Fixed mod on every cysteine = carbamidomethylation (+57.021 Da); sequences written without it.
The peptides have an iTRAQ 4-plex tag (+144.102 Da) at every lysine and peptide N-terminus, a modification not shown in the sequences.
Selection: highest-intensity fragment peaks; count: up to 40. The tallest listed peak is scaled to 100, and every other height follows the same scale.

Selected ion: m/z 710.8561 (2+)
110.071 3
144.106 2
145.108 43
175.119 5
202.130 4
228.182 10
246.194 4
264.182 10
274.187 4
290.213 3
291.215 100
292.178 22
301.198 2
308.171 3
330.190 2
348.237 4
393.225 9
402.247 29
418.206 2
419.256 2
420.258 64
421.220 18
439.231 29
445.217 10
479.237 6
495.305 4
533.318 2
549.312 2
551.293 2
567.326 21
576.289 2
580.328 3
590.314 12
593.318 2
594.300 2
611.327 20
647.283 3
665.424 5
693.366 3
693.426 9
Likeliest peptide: GQDWEQNQK - 95%
Matched intensity: 40%
Bonds covered: 5 of 8
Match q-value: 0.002
Protein: Deaminated glutathione amidase (Nit1, Q8VDK1)
Position in protein: 129-137
Organism: Mus musculus
Precursor neutral mass: 1419.698 Da
Order not fixed by the main ion series: W4-Q6, N7-Q8
Ion assignments:
- 291.215: y1
- 145.108: tag ion
- 402.247: y2-NH3
- 445.217: b3
- 202.130: b1
- 274.187: y1-NH3
- 330.190: b2
- 533.318: y3

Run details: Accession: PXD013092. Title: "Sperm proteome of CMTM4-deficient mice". organism=Mus musculus. Conditions of this sample: material: sperm; itraq mix: Cmtm4 knockout and wild type. The proteins were cleaved with trypsin. The mass spectrometer used for acquisition was Q Exactive.